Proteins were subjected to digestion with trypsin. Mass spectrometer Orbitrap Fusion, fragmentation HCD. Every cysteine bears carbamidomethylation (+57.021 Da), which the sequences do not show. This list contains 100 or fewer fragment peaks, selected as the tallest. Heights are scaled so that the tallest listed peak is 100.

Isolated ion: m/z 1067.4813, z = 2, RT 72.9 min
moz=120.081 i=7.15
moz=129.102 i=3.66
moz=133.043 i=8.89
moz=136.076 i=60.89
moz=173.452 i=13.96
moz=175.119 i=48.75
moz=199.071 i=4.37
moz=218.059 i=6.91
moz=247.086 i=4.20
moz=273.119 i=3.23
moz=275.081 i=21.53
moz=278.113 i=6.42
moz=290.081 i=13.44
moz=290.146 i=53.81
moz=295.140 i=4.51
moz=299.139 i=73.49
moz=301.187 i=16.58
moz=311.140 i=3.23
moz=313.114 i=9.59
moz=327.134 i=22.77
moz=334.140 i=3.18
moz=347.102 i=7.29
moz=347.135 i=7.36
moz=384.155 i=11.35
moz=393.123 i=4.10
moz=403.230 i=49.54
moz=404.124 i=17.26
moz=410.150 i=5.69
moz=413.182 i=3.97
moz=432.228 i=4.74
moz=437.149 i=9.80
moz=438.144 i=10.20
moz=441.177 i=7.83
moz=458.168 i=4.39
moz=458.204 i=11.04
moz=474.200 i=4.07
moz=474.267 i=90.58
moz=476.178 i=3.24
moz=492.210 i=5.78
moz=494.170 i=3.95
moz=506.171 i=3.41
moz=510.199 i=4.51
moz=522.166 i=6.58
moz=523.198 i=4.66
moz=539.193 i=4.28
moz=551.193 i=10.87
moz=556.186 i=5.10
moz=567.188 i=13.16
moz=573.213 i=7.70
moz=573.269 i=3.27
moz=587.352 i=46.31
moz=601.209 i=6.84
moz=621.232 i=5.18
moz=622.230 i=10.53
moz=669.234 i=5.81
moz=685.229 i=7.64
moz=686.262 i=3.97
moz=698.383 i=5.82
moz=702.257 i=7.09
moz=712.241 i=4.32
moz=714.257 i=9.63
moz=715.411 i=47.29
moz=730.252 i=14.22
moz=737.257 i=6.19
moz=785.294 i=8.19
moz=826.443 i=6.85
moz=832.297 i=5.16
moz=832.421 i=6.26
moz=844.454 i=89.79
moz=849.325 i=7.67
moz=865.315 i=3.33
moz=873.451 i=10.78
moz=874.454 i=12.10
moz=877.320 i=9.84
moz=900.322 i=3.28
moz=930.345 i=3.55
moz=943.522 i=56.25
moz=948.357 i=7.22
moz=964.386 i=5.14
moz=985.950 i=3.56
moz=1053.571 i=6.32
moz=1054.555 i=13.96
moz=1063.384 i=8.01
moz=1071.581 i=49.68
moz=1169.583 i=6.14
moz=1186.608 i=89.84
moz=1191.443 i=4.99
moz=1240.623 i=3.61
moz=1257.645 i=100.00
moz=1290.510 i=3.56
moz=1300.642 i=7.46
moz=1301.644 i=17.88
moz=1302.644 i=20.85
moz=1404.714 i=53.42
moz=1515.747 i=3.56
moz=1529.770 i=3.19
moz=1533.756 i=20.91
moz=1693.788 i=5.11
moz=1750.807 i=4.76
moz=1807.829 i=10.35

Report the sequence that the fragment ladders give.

At charge 2+, a precursor m/z of 1067.4813 gives a neutral mass of 2132.948 Da.

y ladder as read from the C-terminus, with water plus a proton (19.018) as the base:
y1 175.119: +156.101 = R
y2 290.146: +115.027 = D
y3 403.230: +113.084 = L/I
y4 474.267: +71.037 = A
y5 587.352: +113.085 = L/I
y6 715.411: +128.059 = Q
y7 844.454: +129.043 = E
y8 943.522: +99.068 = V
y9 1071.581: +128.059 = Q
y10 1186.608: +115.027 = D
y11 1257.645: +71.037 = A
y12 1404.714: +147.069 = F
y13 1533.756: +129.042 = E
y14 1693.788: +160.032 = C(+57.02)
y15 1750.807: +57.019 = G
y16 1807.829: +57.022 = G
Delta (MH+ - last y): 326.13 = perhaps Y + Y

With a proton (1.007) as the starting point, the b ladder from the N-terminus reads:
b2 327.134: +326.127 = perhaps Y + Y
b3 384.155: +57.021 = G
b4 441.177: +57.022 = G
b5 601.209: +160.032 = C(+57.02)
b6 730.252: +129.043 = E
b7 877.320: +147.068 = F
b8 948.357: +71.037 = A
b9 1063.384: +115.027 = D
b10 1191.443: +128.059 = Q
b11 1290.510: +99.067 = V

Putting the steps together: (326.127 Da)GGCEFADQVEQLALDR. This is not a full sequence. I and L are not distinguished.

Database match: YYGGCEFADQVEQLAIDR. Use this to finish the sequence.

- YY: calculated 326.127, observed 326.127
Its calculated mass is 2132.947 Da, and the precursor gives 2132.948.

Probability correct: 0.99
Assignments:
120.081 → imm. F
133.043 → imm. C(cam)
136.076 → imm. Y
175.119 → y1
218.059 → int GC
273.119 → y2-NH3
275.081 → int GGC
278.113 → int YGG
290.081 → int CE
290.146 → y2
299.139 → a2
327.134 → b2
334.140 → int FAD
347.102 → int GCE
384.155 → b3
403.230 → y3
404.124 → int GGCE
413.182 → a4
437.149 → int CEF
438.144 → int YGGC
441.177 → b4
474.267 → y4
494.170 → int GCEF
573.213 → a5
587.352 → y5
601.209 → b5
698.383 → y6-NH3
702.257 → a6
712.241 → b6-H2O
715.411 → y6
730.252 → b6
826.443 → y7-H2O
844.454 → y7
849.325 → a7
877.320 → b7
930.345 → b8-H2O
943.522 → y8
948.357 → b8
985.950 → y17^2+
1053.571 → y9-H2O
1054.555 → y9-NH3
1063.384 → b9
1071.581 → y9
1169.583 → y10-NH3
1186.608 → y10
1191.443 → b10
1240.623 → y11-NH3
1257.645 → y11
1290.510 → b11
1404.714 → y12
1515.747 → y13-H2O
1533.756 → y13
1693.788 → y14
1750.807 → y15
1807.829 → y16
Further peaks fit a co-eluting peptide: TGFGEINLPAMQPGSSIMPGK (2+), giving y3 301.187, y4 432.228, b5 492.210, b8 832.421, y9 873.451, y13 1300.642